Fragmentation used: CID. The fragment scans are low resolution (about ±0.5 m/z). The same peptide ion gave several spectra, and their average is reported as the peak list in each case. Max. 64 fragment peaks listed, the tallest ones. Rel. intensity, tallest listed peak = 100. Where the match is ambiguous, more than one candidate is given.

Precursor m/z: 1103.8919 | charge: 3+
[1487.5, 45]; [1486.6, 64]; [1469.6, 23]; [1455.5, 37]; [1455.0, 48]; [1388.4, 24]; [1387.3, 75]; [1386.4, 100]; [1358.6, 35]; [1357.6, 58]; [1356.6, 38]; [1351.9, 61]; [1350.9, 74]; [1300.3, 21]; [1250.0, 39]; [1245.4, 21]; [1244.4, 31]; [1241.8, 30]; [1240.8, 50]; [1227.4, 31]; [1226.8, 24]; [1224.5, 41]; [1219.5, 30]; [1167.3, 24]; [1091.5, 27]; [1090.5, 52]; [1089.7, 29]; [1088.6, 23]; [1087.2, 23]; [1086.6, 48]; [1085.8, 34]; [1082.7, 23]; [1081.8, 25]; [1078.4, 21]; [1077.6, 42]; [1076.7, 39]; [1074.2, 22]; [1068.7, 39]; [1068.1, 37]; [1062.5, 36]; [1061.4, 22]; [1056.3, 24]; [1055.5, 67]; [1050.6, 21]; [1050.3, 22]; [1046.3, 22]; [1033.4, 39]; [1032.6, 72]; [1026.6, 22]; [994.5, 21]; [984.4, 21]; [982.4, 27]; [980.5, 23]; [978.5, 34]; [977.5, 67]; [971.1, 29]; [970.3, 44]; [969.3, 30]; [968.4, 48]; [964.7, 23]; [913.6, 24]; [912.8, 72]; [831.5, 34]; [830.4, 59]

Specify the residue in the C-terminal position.
Lysine, symbol K.

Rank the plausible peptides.
TNWHATEQYIIEPEKIHELFPLLNMDK [confident, 99%]

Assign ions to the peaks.
1386.4 y23^2, 1350.9 y22^2, 977.5 y8, 1486.6 b12, 830.4 y7, 1357.6 b11, 1090.5 y9, 1240.8 b20^2, 1455.0 y24^2, 968.4 b8, 1487.5 b12 isotope, 1356.6 y11, 1358.6 b11 isotope, 978.5 y8 isotope, 831.5 y7 isotope, 969.3 b8 isotope, 1219.5 y10, 1091.5 y9 isotope, 1226.8 y20-18^2, 1167.3 b19^2, 1469.6 b12-17 or y12, 1046.3 b17^2, 1300.3 y21^2

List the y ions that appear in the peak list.
y7, y8, y9, y10, y11, y21, y22, y23 and y24.